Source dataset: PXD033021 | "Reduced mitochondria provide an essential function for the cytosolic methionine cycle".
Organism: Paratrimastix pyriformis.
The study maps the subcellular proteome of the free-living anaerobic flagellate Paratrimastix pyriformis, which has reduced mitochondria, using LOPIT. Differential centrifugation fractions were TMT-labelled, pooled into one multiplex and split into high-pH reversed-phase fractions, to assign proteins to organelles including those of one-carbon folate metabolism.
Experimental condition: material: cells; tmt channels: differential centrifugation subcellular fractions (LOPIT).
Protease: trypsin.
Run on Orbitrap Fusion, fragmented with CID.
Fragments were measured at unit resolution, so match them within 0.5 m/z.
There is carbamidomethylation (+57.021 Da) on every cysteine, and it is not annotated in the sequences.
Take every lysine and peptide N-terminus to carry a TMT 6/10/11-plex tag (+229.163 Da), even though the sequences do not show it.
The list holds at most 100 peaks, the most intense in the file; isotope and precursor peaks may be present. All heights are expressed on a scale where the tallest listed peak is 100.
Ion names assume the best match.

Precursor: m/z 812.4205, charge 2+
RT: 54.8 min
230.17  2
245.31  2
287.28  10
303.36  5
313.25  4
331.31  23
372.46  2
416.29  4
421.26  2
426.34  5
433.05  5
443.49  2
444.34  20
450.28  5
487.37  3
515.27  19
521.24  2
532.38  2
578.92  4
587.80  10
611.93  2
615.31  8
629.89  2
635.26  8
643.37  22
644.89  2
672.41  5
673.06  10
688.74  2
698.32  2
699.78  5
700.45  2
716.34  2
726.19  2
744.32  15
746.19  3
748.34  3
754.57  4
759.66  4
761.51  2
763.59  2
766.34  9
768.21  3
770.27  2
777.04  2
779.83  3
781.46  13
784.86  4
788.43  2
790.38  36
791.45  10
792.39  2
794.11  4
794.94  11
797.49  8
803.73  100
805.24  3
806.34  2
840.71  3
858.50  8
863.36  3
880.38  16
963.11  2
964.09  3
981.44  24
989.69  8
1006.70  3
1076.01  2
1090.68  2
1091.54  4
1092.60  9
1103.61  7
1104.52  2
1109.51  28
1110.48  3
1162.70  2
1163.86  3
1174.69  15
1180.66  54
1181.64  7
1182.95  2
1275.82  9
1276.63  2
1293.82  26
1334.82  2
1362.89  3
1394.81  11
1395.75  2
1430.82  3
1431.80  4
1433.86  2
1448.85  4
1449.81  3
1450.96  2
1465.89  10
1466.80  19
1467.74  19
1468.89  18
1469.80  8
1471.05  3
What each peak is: 803.73 precursor-H2O^2+; 1180.66 y11; 1109.51 y10; 1293.82 y12; 981.44 y9; 331.31 b1; 643.37 b4; 444.34 b2; 515.27 b3; 880.38 y8; 744.32 b5; 1174.69 b9; 766.34 y7; 1092.60 y10-NH3; 1275.82 b10; 635.26 y6; 989.69 b7; 615.31 a4; 858.50 b6; 1181.64 y11 isotope; 1103.61 b8; 303.36 a1; 450.28 y4; 426.34 b2-H2O; 1431.80 b12-H2O; 416.29 a2; 1091.54 y10-H2O; 487.37 a3; 748.34 y7-H2O; 863.36 y8-NH3; 1110.48 y10 isotope; 521.24 y5; 1104.52 b8 isotope; 716.34 a5
First choice: TIAQTNMNATSSR
Probability correct: 99%
Theoretical neutral mass: 1622.8249 Da
Error: +0.9 ppm
Share of listed intensity explained: 59%
Bonds covered: 10 of 12
Source protein: Kinesin-like protein (PAPYR_7349, A0ABQ8UK85)
Organism: Paratrimastix pyriformis
Neutral mass: 1622.826 Da